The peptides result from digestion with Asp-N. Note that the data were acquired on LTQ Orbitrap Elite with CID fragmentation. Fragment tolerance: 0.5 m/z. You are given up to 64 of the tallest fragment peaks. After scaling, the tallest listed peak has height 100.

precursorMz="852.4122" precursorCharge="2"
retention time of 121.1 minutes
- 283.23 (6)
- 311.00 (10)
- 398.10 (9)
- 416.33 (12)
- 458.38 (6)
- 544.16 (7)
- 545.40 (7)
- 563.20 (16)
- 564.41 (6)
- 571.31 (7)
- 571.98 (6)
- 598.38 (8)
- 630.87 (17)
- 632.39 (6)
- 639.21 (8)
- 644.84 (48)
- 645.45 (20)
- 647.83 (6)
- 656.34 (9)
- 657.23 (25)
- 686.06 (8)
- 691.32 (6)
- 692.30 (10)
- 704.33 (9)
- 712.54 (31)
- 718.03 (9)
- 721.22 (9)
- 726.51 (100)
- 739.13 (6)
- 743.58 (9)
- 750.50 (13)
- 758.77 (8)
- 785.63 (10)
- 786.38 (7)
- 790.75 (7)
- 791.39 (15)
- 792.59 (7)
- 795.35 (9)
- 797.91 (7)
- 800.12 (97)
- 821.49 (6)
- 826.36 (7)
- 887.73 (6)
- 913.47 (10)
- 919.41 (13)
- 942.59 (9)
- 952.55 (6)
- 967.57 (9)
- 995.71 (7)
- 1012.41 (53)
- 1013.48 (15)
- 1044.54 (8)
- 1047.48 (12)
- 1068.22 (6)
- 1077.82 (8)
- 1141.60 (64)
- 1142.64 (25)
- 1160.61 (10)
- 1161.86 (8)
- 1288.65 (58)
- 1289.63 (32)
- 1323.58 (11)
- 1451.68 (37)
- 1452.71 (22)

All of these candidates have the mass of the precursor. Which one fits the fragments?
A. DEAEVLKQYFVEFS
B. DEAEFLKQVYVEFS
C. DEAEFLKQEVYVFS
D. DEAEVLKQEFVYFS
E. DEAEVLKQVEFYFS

E. A count of matched b and y ions gives 12 for A, 5 for B, 6 for C, 15 for D and 20 for E.

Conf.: 98%
Fragment matches: 416.33 (y3), 563.20 (y4), 692.30 (y5), 791.39 (y6), 919.41 (y7), 1047.48 (y8), 1160.61 (y9), 544.16 (b5), 657.23 (b6), 913.47 (b8), 1012.41 (b9), 1141.60 (b10), 571.31 (b10++), 1288.65 (b11), 644.84 (b11++), 1451.68 (b12), 726.51 (b12++), 800.12 (b13++), 398.10 (y3-H2O), 686.06 (y11-H2O++), 639.21 (b6-H2O), 1013.48 (b9 isotope), 1289.63 (b11 isotope), 1452.71 (b12 isotope)